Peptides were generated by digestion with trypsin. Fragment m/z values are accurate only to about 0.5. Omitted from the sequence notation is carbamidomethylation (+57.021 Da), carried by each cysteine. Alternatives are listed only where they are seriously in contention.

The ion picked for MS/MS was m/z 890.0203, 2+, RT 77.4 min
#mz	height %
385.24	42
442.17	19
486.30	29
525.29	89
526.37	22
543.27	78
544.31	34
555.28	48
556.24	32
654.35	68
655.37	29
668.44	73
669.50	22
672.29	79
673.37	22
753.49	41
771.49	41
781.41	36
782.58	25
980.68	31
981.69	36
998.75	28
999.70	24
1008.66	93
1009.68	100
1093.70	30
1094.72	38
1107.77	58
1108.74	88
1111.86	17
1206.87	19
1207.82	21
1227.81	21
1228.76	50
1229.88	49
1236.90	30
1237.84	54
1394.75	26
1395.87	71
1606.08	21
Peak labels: {"y3": 385.24, "b4": 442.17, "y4": 486.30, "y5": 543.27, "y5 isotope": 544.31, "b5": 555.28, "b6": 668.44, "b6 isotope": 669.50, "y6": 672.29, "y6 isotope": 673.37, "a7 or y7-H2O": 753.49, "y7": 771.49, "b7": 781.41, "y9": 998.75, "b9": 1008.66, "y10-H2O": 1093.70, "b10": 1107.77, "y10": 1111.86, "y11-H2O": 1206.87, "y11-NH3": 1207.82, "b11": 1236.90, "b13": 1394.75}
Putative peptide: [Formyl]-AITQLILNLVEGTPIR
Assignment confidence: probable
Mods: formylation on the N-terminus | Molecular formula: C80H139N21O24 | Bonds covered: 9 of 15 | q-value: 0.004 | Residues whose order the peaks leave open: A1-Q4, N8-L9, P14-R16